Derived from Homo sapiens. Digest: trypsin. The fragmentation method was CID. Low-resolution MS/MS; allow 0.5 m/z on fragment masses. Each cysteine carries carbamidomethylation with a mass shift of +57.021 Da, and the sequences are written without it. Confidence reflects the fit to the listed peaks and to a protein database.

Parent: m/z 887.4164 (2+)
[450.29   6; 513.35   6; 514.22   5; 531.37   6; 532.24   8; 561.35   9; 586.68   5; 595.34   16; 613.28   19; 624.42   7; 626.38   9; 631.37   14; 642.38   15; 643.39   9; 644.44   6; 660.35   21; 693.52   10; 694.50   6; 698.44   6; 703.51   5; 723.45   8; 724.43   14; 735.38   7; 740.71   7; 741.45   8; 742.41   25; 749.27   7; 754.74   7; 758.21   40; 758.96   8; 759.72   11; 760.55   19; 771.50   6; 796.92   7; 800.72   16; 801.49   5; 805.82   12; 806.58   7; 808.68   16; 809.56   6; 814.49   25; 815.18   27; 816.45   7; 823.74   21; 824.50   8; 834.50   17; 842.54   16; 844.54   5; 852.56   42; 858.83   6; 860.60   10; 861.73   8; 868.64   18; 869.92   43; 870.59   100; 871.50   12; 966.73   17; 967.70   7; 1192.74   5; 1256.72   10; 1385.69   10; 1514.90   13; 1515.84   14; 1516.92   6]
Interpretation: no peptide assigned
Observed mass: 1772.818 Da